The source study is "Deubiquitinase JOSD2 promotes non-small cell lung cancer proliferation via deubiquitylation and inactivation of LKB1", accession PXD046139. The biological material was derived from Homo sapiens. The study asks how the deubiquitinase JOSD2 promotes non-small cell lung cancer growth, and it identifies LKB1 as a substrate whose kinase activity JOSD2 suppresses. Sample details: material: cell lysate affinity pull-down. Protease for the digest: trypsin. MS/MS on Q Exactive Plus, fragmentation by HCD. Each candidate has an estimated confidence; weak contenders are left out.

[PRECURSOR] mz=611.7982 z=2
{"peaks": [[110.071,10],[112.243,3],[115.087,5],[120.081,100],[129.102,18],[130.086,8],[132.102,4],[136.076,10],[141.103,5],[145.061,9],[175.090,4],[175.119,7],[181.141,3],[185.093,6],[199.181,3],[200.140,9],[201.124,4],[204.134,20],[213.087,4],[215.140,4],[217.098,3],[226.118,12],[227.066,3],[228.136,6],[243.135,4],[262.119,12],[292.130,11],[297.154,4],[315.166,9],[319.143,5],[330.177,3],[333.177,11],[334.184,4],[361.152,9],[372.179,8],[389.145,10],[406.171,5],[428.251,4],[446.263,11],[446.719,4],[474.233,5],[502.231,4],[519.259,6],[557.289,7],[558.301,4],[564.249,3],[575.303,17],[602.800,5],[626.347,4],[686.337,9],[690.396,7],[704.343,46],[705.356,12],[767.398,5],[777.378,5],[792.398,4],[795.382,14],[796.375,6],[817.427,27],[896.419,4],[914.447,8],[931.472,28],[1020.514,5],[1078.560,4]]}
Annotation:
y2	333.177
y3	446.263
y4	575.303
y5	704.343
y6	817.427
y7	931.472
y8	1078.560
b2	145.061
b3	292.130
b4	406.171
b5	519.259
y1-H2O	129.102
y1-NH3	130.086
y2-H2O	315.166
y3-H2O	428.251
y4-H2O	557.289
y5-H2O	686.337
y7-NH3	914.447
b4-NH3	389.145
b5-NH3	502.231
parent-H2O++	602.800
internal NL-CO	200.140
internal LE-CO	215.140
internal NL	228.136
internal LE	243.135
internal FN	262.119
internal GFN	319.143
internal LEE	372.179
imm(F)	120.081
Candidates:
* SGFNLEELE[Carbamidomethyl]K [moderate]